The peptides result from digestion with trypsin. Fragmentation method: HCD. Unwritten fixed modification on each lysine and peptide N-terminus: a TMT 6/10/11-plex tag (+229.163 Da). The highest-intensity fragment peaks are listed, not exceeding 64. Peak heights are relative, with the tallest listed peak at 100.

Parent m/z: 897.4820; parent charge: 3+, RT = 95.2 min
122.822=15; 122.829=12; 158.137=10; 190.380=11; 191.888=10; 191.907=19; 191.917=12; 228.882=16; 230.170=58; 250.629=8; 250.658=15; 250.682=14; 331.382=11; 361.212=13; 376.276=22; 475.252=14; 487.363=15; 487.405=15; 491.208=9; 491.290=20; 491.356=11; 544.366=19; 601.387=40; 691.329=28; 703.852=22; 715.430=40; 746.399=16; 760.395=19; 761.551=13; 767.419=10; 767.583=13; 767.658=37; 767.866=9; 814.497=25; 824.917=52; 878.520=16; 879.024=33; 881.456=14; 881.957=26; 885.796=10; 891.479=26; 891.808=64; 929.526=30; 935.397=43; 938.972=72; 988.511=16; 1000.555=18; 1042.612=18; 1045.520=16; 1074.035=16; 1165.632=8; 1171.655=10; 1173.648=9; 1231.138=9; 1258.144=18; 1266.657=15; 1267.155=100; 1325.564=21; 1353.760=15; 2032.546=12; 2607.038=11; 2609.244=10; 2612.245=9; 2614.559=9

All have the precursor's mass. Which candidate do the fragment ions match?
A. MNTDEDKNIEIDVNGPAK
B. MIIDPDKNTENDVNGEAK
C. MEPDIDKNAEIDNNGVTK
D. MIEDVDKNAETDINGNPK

MNTDEDKNIEIDVNGPAK, option A. b and y ions matched to peaks: 22 for A, 3 for B, 3 for C and 3 for D.

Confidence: 99%
Peaks accounted for: b12^2 (938.97), precursor-17^3 (891.81), intact tag (230.17), b10^2 (824.92), b6 (935.40), y5 (715.43), y4 (601.39), y12^2+i (879.02), y7 (929.53), b4 (691.33), b11^2+i (881.96), precursor-18^3 (891.48), y6 (814.50), y1 (376.28), b8^2 (703.85), y3 (544.37), b9^2 (760.40), y14^2 (1000.56), y8 (1042.61), b13^2 (988.51), b14^2 (1045.52), y12^2 (878.52), b15^2 (1074.04), b2 (475.25), b11^2 (881.46), b1 (361.21), y9 (1171.66)